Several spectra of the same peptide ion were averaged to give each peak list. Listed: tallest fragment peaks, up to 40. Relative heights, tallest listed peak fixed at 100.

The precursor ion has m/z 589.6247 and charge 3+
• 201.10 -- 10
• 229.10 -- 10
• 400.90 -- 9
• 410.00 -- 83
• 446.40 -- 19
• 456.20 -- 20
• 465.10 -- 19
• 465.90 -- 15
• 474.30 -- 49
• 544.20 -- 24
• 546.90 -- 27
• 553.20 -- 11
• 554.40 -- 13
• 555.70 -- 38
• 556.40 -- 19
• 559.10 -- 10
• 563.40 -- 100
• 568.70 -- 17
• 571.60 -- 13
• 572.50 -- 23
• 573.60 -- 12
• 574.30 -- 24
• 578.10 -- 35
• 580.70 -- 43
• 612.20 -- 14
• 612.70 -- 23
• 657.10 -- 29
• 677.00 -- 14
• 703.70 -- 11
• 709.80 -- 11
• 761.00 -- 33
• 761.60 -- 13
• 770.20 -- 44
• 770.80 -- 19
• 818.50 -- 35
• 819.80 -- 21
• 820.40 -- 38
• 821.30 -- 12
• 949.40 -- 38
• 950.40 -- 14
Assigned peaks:
m/z 410.00: y7^2
m/z 474.30: y8^2
m/z 770.20: y13^2
m/z 555.70: y9^2
m/z 949.40: b8
m/z 820.40: b7
m/z 818.50: y7
m/z 761.00: y13-H2O^2
m/z 546.90: y9-H2O^2
m/z 544.20: b5
m/z 574.30: y5
m/z 612.70: y10^2
m/z 446.40: y4
m/z 677.00: y11^2
m/z 950.40: b8+i
m/z 821.30: b7+i
m/z 201.10: a2
m/z 229.10: b2
m/z 400.90: y7-H2O^2
Candidate: DIDAELYEPFQTAVR [high]
Modifications: none | Molecular formula: C79H119N19O27 | Monoisotopic mass: 1765.8523 Da | Source protein: Transcription elongation factor spt6 (spt6, Q09915) | Species: Schizosaccharomyces pombe | Stretches of unproven order: D1-I2, D3-A4, P9-F10, T12-R15

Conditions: Sample source (organism): Schizosaccharomyces pombe. Fragmentation was carried out by CID. Low-resolution MS/MS; allow 0.5 m/z on fragment masses.